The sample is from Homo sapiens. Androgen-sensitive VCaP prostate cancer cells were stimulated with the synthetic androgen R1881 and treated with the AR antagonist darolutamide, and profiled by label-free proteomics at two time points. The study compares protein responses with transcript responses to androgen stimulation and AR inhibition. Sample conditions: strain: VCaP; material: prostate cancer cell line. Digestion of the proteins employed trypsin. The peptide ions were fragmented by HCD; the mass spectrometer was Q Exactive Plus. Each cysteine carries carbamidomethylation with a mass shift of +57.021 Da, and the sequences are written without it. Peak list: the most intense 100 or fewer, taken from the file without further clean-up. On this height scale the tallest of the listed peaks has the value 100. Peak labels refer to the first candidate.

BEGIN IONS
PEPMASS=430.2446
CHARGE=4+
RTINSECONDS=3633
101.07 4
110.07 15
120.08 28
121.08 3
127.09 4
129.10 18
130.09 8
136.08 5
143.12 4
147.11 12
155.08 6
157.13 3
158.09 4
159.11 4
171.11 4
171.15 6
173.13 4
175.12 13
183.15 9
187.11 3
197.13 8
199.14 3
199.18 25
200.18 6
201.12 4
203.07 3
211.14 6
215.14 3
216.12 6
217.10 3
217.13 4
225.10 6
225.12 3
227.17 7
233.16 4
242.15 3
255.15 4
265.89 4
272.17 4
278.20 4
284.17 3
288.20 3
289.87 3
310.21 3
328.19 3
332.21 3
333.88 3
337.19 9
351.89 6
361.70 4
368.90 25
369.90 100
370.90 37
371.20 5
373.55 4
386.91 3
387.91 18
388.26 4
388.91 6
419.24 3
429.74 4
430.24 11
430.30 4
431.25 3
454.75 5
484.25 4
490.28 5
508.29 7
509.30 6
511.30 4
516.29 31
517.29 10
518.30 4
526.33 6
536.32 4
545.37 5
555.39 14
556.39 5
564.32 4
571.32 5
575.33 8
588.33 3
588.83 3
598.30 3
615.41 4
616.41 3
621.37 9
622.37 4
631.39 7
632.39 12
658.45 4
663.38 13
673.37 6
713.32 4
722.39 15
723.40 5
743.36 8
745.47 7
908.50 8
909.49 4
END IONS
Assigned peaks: 147.11 is y_1, 284.17 is y_2, 371.20 is y_3, 571.32 is y_5, 743.36 is y_7, 508.29 is b_5, 621.37 is b_6, 129.10 is y_1-H2O, 130.09 is y_1-NH3, 484.25 is y_9-NH3^2, 332.21 is b_3-H2O, 419.24 is b_4-H2O, 490.28 is b_5-H2O, 430.24 is p^4, 101.07 is immonium Q, 110.07 is immonium H, 622.37 is b_6 iso1
Best match: LVHSALIQLGDSLSHK [0.90]
Monoisotopic mass: 1716.9523 Da
Error: -1.7 ppm
Share of listed intensity explained: 16%
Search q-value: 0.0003
Protein: Cytoplasmic dynein 2 intermediate chain 1 (DYNC2I1, Q8WVS4)
Position in protein: 838-853
Order not shown by the fragments: L1-A5, I7-L9, G10-D11, S12-L13